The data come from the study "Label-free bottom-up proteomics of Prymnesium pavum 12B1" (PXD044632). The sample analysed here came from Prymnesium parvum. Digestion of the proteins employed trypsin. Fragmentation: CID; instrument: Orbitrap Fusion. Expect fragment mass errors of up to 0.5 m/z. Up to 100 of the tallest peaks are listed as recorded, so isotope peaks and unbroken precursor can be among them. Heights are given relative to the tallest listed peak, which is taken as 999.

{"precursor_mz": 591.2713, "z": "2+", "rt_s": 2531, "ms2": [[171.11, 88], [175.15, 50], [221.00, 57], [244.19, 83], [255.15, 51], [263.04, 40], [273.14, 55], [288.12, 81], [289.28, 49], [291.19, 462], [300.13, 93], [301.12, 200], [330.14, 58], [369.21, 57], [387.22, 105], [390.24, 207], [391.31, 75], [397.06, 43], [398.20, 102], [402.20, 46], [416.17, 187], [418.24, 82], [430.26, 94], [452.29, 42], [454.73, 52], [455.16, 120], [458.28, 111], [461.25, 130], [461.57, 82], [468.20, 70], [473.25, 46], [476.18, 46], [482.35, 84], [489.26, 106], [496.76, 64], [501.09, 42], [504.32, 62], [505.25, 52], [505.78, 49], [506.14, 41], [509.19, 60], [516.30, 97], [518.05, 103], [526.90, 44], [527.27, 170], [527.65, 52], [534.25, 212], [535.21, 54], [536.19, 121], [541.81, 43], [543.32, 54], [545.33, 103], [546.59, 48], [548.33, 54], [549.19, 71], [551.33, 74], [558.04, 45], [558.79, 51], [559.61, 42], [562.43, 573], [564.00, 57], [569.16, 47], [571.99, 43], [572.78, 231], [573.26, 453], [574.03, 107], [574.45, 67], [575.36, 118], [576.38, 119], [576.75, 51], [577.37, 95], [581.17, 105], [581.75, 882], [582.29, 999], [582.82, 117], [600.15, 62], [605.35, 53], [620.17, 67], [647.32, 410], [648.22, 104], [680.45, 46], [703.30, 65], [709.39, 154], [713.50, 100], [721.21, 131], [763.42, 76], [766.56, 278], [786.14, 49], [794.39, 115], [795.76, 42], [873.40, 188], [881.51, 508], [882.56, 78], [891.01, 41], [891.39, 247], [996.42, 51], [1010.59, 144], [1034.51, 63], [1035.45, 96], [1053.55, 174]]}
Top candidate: GAGDDGFTAVGSK
Estimated confidence: very strong, 99%
Alternative assignments: n/a
Mods: none
Calculated mass: 1180.5360 Da
Mass error: -6.8 ppm
Share of listed intensity explained: 43%
Source protein: Eukaryotic translation initiation factor 4 gamma 2 (AB1Y20_001368, A0AB34K842)
Residues: 910-922
Protein's organism: Prymnesium parvum
Residues whose order the peaks leave open: G1-A2, G11-S12
Marked peaks:
291.19 → y3
301.12 → b4
390.24 → y4
391.31 → y4 13C
398.20 → b5-H2O
416.17 → b5
455.16 → b6-H2O
461.25 → y5
473.25 → b6
527.27 → y11²⁺
545.33 → y6-NH3
562.43 → y6
582.29 → precursor-H2O²⁺
620.17 → b7
703.30 → b8-H2O
709.39 → y7
721.21 → b8
766.56 → y8
873.40 → b10-H2O
881.51 → y9
882.56 → y9 13C
891.39 → b10
996.42 → y10
1035.45 → b12
1053.55 → y11